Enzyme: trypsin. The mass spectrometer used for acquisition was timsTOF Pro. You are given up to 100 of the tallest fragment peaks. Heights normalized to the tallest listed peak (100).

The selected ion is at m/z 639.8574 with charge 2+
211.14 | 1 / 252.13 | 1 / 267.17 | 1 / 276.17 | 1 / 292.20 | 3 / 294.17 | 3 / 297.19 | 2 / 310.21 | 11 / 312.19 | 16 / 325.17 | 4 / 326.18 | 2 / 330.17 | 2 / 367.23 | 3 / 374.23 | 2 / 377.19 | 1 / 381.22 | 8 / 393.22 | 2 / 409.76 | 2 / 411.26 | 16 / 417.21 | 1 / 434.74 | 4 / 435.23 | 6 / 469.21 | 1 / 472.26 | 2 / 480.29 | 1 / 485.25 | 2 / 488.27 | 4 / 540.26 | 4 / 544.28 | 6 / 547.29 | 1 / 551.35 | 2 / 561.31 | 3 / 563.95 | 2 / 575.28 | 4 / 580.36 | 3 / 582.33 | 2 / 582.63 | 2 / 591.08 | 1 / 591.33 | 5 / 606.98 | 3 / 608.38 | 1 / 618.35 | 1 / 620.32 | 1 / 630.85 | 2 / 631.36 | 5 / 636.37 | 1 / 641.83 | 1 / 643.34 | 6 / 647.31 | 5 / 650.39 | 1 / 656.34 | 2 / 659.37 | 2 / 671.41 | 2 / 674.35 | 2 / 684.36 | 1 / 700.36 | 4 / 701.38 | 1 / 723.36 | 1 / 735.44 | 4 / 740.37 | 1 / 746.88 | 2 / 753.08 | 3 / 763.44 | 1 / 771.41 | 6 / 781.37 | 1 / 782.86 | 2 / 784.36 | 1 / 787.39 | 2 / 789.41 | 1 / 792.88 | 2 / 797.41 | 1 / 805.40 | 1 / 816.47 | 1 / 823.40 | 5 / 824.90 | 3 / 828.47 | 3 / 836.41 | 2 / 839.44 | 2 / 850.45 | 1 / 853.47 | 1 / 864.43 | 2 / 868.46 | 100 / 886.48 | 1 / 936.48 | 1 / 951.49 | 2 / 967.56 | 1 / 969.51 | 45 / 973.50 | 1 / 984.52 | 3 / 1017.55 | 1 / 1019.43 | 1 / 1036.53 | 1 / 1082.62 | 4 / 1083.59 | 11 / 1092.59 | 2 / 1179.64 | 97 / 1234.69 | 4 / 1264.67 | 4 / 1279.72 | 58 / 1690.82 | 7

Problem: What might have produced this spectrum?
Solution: VPITPAGVYSFK
Assignment confidence: confident, 99%

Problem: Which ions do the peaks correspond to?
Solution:
  276.17 y2-H2O
  292.20 b3-H2O
  310.21 b3
  312.19 internal-PIT
  381.22 y3
  411.26 b4
  434.74 y8++
  485.25 y9++
  544.28 y4
  575.28 internal-PAGVYS
  618.35 b7-H2O
  630.85 parent-H2O++
  636.37 b7
  643.34 y5
  700.36 y6
  735.44 b8
  771.41 y7
  850.45 y8-H2O
  868.46 y8
  951.49 y9-H2O
  969.51 y9
  1179.64 y11

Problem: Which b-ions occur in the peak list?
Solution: b3, b4, b7 and b8.

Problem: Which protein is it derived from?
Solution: Outer membrane protein beta-barrel domain-containing protein (Fjoh_1311, A5FKD0), residues 116 to 127.

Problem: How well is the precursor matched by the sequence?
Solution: Calc. m/z 639.8583, error -1.3 ppm.